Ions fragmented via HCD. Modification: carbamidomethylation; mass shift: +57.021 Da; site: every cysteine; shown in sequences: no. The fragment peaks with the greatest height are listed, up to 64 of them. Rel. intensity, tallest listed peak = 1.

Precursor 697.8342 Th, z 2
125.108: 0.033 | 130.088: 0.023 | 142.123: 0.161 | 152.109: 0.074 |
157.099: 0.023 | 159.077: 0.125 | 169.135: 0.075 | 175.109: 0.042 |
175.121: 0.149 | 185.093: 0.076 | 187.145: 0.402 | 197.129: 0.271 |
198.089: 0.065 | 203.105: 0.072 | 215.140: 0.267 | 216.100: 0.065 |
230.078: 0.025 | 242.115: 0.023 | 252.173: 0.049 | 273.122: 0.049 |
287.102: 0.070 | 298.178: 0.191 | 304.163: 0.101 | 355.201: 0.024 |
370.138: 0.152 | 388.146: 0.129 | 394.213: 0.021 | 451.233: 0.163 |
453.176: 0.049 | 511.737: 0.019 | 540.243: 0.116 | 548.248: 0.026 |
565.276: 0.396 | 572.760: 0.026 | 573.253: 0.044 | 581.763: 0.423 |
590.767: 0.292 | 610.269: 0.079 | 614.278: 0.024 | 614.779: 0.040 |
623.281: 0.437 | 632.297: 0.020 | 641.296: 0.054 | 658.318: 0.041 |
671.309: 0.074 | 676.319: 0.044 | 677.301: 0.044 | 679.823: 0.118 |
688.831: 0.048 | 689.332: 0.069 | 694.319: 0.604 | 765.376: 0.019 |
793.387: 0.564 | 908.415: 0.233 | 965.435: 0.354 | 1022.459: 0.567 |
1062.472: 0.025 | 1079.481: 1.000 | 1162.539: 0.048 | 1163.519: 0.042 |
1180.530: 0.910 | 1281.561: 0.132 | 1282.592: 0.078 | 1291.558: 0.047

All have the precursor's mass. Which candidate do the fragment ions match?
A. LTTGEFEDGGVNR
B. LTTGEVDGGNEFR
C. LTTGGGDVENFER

Choose C, LTTGGGDVENFER. b and y ion matches: 10 for A, 12 for B and 16 for C.

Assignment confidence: 0.99
Annotation: 1079.481 y10; 1180.530 y11; 694.319 y5; 1022.459 y9; 793.387 y6; 581.763 y11-18^2; 187.145 a2; 565.276 y4; 965.435 y8; 590.767 y11^2; 197.129 b2-18; 215.140 b2; 908.415 y7; 298.178 b3-18; 451.233 y3; 175.121 y1; 159.077 int(TG); 540.243 y10^2; 304.163 y2; 185.093 int(TT-18); 203.105 int(TT); 287.102 int(GGGD); 689.332 parent-18^2+i; 198.089 int(TGG-18); 216.100 int(TGG); 641.296 y12^2; 273.122 int(TGGG); 688.831 parent-18^2; 175.109 int(TT-28); 548.248 y4-17; 230.078 int(GGD); 355.201 b4-18; 511.737 y9^2